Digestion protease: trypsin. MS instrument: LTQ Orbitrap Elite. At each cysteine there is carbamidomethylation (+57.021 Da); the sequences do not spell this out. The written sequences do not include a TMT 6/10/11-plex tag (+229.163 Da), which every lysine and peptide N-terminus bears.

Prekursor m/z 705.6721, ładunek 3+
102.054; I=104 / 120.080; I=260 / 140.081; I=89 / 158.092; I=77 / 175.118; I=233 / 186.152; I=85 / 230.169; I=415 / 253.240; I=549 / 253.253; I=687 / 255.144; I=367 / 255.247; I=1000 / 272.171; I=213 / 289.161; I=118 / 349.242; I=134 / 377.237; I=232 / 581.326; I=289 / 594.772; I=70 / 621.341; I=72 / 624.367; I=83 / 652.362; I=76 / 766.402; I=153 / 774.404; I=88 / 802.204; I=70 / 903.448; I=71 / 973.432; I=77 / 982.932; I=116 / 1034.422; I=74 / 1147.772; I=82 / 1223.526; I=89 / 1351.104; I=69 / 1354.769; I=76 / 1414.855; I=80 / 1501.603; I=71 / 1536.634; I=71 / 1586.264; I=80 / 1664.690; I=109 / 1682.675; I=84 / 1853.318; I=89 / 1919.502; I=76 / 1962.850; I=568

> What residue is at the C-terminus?
It is arginine (R).

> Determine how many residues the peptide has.
17 residues.

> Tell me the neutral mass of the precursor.
The m/z less the proton mass (1.00728), all multiplied by 3, is 2113.994 Da.

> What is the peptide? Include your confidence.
{"FFGANTESEESLSSQPR": 0.99}

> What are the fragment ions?
175.118 = y1; 272.171 = y2; 774.404 = y7; 903.448 = y8; 377.237 = b1; 581.326 = b3; 652.362 = b4; 766.402 = b5; 158.092 = y1-17; 255.144 = y2-17; 349.242 = a1; 624.367 = a4; 102.054 = imm(E); 120.080 = imm(F); 230.169 = cleaved tag

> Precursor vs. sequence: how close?
The calculated m/z equals 705.6779; accordingly, the error equals -8.2 ppm.

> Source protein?
Vitellogenin (MGAL_10B083961, A0A8B6F3S5), residues 1161 to 1177.